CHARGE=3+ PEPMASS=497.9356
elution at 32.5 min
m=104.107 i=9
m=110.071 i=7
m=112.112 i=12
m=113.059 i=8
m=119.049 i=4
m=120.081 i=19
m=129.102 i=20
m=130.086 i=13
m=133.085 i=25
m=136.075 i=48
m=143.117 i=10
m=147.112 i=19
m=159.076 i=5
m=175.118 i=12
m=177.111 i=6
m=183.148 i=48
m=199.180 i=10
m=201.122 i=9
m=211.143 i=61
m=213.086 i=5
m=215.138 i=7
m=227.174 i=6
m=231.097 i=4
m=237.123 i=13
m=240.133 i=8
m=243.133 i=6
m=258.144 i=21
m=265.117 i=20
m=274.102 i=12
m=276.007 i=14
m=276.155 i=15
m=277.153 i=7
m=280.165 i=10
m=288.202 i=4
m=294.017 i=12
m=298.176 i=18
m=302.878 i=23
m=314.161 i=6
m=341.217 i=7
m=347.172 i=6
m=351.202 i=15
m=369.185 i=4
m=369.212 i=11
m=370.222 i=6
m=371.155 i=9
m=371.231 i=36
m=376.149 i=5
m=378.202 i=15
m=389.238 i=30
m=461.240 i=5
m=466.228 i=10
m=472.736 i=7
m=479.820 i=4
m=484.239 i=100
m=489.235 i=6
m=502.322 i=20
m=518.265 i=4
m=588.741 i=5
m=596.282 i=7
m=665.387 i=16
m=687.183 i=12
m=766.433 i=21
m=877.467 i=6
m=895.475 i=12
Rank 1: (+26.02)-LASADIETYLLEK [fairly confident, 90%]
Modifications: an acetaldehyde adduct on the N-terminus | Mass error: -1.2 ppm | Intensity explained: 72% | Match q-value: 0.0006 | Precursor neutral mass: 1490.785 Da | Order not shown by the fragments: L1-A2
Labelled peaks: 112.112 is a1, 129.102 is y1-H2O, 130.086 is y1-NH3, 136.075 is Y immonium, 147.112 is y1, 159.076 is int. AS, 183.148 is a2, 199.180 is int. LL-CO, 211.143 is b2, 213.086 is int. ET-H2O, 215.138 is int. IE-CO, 227.174 is int. LL, 231.097 is int. ET, 237.123 is int. TY-CO, 243.133 is int. IE, 258.144 is y2-H2O, 265.117 is int. TY, 274.102 is int. SAD, 276.155 is y2, 277.153 is int. YL, 280.165 is b3-H2O, 298.176 is b3, 341.217 is a4, 351.202 is b4-H2O, 369.212 is b4, 371.231 is y3-H2O, 378.202 is int. TYL, 389.238 is y3, 466.228 is b5-H2O, 484.239 is b5, 502.322 is y4, 665.387 is y5, 766.433 is y6, 877.467 is y7-H2O, 895.475 is y7

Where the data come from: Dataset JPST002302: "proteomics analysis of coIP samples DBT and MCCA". The biological material was derived from Mus musculus. Experimental condition: genotype: wild type; treatment: anti-MCCA antibody pull-down. Peptides were produced with trypsin as the protease. Setup: Q Exactive, HCD.